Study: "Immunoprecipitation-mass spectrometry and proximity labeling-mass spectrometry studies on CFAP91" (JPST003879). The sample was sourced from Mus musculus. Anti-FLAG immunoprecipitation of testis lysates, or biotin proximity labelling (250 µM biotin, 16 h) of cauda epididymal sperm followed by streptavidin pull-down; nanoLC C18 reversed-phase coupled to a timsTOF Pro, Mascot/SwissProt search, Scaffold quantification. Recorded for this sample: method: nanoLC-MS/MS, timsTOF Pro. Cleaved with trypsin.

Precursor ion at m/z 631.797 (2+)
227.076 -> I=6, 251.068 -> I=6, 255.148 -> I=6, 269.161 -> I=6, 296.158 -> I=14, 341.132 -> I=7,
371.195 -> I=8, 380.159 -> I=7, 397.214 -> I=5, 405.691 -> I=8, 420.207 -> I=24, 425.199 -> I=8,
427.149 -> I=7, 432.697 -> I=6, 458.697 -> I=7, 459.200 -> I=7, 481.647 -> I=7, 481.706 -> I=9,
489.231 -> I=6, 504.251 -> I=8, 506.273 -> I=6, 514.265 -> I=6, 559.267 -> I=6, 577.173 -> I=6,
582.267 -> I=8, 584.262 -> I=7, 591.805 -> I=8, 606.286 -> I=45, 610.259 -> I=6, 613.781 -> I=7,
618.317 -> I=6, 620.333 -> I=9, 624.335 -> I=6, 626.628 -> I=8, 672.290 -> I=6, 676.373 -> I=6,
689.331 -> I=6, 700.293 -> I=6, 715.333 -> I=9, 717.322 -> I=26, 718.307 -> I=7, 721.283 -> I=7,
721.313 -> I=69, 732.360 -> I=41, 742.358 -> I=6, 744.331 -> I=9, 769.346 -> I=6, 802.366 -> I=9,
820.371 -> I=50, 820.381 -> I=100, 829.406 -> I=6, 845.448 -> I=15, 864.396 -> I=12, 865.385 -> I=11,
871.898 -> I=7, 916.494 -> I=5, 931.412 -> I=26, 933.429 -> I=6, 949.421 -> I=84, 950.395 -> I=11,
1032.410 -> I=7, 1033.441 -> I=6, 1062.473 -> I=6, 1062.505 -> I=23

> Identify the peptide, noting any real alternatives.
EALEVDWSGEK - firm

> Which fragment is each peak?
y4+ (420.207), y5+ (606.286), y6+ (721.313), y7+ (820.381), y8+ (949.421), y9+ (1062.505), y7-H2O+ (802.366), y8-H2O+ (931.412), b3-H2O+ (296.158), b4-H2O+ (425.199)